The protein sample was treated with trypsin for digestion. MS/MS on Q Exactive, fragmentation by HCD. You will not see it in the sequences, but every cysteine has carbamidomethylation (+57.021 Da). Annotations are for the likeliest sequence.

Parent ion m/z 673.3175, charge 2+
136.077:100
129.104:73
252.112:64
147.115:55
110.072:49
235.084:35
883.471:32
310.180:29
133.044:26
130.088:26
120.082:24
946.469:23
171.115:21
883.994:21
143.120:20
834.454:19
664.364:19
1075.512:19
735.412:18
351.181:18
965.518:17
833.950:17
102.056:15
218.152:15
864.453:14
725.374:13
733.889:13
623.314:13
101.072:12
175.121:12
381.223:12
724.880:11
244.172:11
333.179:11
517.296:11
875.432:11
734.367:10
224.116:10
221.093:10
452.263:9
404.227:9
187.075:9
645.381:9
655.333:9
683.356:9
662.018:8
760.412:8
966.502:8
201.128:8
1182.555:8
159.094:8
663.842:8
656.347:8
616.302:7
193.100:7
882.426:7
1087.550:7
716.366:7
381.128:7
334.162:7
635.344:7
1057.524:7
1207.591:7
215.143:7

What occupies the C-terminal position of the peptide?
The residue is lysine (K).

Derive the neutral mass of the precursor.
1344.620 Da. Working: subtract the proton mass 1.00728 from the m/z, then multiply by 2.

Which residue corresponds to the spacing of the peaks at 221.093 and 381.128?
The gap amounts to 160.035; the matching residue is cysteine (C) with carbamidomethylation at residue mass 160.031.

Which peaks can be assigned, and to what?
147.115: y1 +K, 218.152: y2 +A, 333.179: y3 +D, 517.296: y5 +LA, 664.364: y6 +F, 735.412: y7 +A, 864.453: y8 +E, 965.518: y9 +T, 1182.555: y11 +GC, 221.093: b2 +YG, 381.128: b3 +C, 129.104: y1-H2O, 130.088: y1-NH3, 201.128: y2-NH3, 193.100: a2, 102.056: Imm-E, 120.082: Imm-F, 133.044: Imm-C(cam), 136.077: Imm-Y

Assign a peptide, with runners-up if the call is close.
1. YGCTEAFLADAK [confident, 99%]

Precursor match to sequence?
By calculation the m/z is 673.3083, which means an error of +13.7 ppm.

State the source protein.
MYND-type zinc finger-containing chromatin reader ZMYND8 (ZMYND8, Q9ULU4), residues 207 to 218.

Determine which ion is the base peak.
The peak at m/z 136.077 comes from Imm-Y, that is, the immonium ion of tyrosine.